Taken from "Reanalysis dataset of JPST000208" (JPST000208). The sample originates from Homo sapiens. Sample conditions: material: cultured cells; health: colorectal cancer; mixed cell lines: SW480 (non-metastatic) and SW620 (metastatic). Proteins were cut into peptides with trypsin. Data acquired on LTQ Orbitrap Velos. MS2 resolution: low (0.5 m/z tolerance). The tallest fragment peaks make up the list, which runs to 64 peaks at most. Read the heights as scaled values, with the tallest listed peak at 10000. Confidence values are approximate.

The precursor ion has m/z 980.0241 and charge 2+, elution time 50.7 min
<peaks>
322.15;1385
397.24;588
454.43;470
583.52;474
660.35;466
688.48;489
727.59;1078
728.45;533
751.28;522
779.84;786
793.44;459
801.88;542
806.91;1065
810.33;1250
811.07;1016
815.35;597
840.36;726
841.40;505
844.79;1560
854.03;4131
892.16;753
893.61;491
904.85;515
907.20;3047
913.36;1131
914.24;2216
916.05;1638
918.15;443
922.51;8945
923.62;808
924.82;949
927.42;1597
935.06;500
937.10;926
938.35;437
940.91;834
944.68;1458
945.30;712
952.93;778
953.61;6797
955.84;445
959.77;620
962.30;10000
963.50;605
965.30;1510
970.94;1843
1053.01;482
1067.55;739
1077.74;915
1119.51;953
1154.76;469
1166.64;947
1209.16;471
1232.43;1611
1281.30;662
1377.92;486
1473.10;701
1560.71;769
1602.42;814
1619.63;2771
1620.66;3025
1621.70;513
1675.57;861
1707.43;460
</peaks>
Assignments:
397.24  y3 +IHK
727.59  y7
840.36  y8 +L
953.61  y9 +L
1067.55  y10 +N
1166.64  y11 +V
1619.63  y15
810.33  y15^2
854.03  y16^2 +S
922.51  y17^2 +H
793.44  b7
1119.51  b10 +VNL
1232.43  b11 +L
907.20  b17^2
322.15  b3-H2O
660.35  b6-H2O
970.94  precursor-H2O^2
728.45  y7 iso1
841.40  y8 iso1
Possible identities: {"DHSPQLDVNLLGSSVIHK": "high, 99%"}
Modifications: none; Cleavages seen: 10 of 17; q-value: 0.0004; Organism: Homo sapiens; Measured neutral mass: 1958.034 Da; Stretches of unproven order: P4-D7, G12-V15, I16-H17